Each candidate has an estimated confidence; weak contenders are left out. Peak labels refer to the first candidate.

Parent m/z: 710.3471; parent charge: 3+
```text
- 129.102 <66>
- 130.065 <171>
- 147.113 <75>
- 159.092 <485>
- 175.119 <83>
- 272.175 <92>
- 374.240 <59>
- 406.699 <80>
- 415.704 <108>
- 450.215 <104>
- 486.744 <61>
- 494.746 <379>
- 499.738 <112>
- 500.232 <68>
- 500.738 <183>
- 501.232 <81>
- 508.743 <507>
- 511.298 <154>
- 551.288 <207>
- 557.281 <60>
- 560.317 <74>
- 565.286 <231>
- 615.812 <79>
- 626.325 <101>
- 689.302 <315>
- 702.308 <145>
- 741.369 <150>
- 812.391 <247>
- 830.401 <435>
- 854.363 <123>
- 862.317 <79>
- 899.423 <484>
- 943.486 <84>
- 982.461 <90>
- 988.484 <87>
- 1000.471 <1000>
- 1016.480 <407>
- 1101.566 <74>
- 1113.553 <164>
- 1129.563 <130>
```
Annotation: 147.113 = y1; 374.240 = y3; 511.298 = y4; 626.325 = y5; 812.391 = y7; 406.699 = y7 2+; 899.423 = y8; 450.215 = y8 2+; 1000.471 = y9; 500.738 = y9 2+; 1113.553 = y10; 557.281 = y10 2+; 830.401 = b7; 415.704 = b7 2+; 1016.480 = b8; 508.743 = b8 2+; 1129.563 = b9; 565.286 = b9 2+; 615.812 = b10 2+; 129.102 = y1-H2O; 982.461 = y9-H2O; 499.738 = b8-H2O 2+; 500.232 = b8-NH3 2+; 988.484 = a8; 1101.566 = a9; 159.092 = imm(W)
Candidate peptides:
- KRGEETEWITSADDHNIK (99%)
Modified residues: none | Elemental formula: C90H141N27O33 | Monoisotopic mass: 2128.0185 Da | Share of listed intensity explained: 73% | Bond coverage: 9 of 17 | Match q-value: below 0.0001 | Protein match: YbjN domain-containing protein (Amuc_1940, B2UNN7) | Residues: 18-35 | Protein's organism: Akkermansia muciniphila | Residues the ladder does not order: K1-E7, A12-D13, N16-I17

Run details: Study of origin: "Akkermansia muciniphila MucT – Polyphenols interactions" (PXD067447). Source species: Akkermansia muciniphila ATCC BAA-835. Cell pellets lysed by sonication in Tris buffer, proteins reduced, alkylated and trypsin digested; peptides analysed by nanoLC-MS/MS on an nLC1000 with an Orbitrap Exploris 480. Proteins were digested with trypsin. The mass spectrometer used was Orbitrap Exploris 480, with HCD as the fragmentation method.